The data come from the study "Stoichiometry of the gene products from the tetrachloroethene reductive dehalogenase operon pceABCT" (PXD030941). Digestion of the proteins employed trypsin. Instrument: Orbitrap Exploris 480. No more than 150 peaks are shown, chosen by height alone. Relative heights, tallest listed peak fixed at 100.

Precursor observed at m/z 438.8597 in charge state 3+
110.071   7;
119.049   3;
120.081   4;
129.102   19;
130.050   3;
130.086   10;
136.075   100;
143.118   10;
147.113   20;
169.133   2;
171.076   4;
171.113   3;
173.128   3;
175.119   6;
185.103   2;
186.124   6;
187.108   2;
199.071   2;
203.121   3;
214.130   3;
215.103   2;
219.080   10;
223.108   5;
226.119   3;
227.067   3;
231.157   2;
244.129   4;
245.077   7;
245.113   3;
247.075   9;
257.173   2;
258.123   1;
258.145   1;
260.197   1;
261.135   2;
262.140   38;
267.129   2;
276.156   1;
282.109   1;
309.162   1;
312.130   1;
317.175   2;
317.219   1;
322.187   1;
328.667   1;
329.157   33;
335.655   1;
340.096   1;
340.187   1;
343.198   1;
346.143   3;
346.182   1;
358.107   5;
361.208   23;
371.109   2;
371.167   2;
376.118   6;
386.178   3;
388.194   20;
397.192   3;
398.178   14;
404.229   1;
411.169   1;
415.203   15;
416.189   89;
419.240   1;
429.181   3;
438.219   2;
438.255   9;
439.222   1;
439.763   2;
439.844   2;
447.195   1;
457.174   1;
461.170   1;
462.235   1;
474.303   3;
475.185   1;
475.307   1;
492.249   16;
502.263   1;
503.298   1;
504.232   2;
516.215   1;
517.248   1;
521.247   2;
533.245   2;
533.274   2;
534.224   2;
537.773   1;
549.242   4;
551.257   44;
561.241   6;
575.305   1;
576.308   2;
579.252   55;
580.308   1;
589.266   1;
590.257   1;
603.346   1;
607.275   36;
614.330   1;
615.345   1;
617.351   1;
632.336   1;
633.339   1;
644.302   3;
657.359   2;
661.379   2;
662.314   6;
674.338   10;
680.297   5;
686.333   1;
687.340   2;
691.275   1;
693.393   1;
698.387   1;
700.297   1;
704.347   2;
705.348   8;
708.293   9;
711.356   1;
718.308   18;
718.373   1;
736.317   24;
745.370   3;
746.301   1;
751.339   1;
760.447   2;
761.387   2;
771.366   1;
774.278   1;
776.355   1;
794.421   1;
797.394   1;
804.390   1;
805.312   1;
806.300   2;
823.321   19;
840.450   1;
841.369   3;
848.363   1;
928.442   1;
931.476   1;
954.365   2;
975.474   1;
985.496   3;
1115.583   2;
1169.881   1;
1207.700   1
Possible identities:
- RGDSYEDMVDK (0.99)
Modified residues: none
Molecular formula: C53H83N15O22S
Monoisotopic mass: 1313.5558 Da
Error: +1.1 ppm
Bond coverage: 9 of 10
Neutral mass: 1313.557 Da
Fragment ions: 136.075 is imm. Y; 416.189 is b4; 579.252 is b5; 551.257 is a5; 262.140 is y2; 607.275 is y5; 329.157 is b3; 736.317 is y6; 361.208 is y3; 388.194 is a4; 147.113 is y1; 823.321 is b7; 129.102 is y1-H2O; 718.308 is y6-H2O; 492.249 is y4; 398.178 is b4-H2O; 219.080 is int DM-CO; 130.086 is y1-NH3; 247.075 is int DM; 708.293 is b6; 245.077 is int ED; 561.241 is b5-H2O; 376.118 is int EDM; 680.297 is a6; 358.107 is int EDM-H2O; 244.129 is y2-H2O; 346.143 is int DMV; 227.067 is int ED-H2O; 245.113 is y2-NH3; 214.130 is b2; 215.103 is int VD; 954.365 is b8; 187.108 is int VD-CO; 806.300 is b7-NH3; 589.266 is y5-H2O; 805.312 is b7-H2O; 343.198 is y3-H2O; 312.130 is b3-NH3; 461.170 is int DMVD; 475.185 is int EDMV